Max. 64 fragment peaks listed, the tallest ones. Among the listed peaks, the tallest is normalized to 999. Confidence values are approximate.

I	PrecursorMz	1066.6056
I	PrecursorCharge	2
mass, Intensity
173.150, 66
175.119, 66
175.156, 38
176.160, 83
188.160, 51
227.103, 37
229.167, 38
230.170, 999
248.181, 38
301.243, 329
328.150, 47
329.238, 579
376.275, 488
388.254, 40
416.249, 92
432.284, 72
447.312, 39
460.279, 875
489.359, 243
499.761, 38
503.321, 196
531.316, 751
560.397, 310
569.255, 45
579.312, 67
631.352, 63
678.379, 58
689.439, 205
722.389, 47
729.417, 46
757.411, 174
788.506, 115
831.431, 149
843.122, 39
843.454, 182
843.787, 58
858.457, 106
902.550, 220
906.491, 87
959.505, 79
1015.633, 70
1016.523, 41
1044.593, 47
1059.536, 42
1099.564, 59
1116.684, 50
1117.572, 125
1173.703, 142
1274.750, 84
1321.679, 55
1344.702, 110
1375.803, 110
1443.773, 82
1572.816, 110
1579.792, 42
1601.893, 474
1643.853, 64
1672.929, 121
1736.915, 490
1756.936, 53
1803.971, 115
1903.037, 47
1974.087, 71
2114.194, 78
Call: (tmt)-VMAPETTGTINVEALK(tmt)
Confidence: near certain
Modifications: a TMT 6/10/11-plex tag on the N-terminus and a TMT 6/10/11-plex tag on K16; Precursor mass error: +0.1 ppm; Source protein: Ribonuclease Z (rnz, P60196); Protein positions: 150-165; Taxon: Staphylococcus aureus; Observed mass: 2131.197 Da; Residues the ladder does not order: P4-E5
Peak identities: int(PE) 227.103; cleaved tag 230.170; a(1) 301.243; int(PET) 328.150; b(1) 329.238; y(1) 376.275; a(2) 432.284; b(2) 460.279; y(2) 489.359; a(3) 503.321; b(3) 531.316; y(3) 560.397; y(4) 689.439; a(5) 729.417; b(5) 757.411; y(5) 788.506; b(6) 858.457; y(6) 902.550; b(7) 959.505; y(7) 1015.633; b(8) 1016.523; b(9)-H2O 1099.564; y(8) 1116.684; b(9) 1117.572; y(9) 1173.703; y(10) 1274.750; b(11) 1344.702; y(11) 1375.803; b(12) 1443.773; b(13) 1572.816; y(13) 1601.893; b(14) 1643.853; y(14) 1672.929; b(15) 1756.936; y(15) 1803.971

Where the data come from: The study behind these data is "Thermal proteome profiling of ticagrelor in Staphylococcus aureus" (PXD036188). Organism of origin: Staphylococcus aureus. Peptides were generated by digestion with trypsin. Instrument = Q Exactive.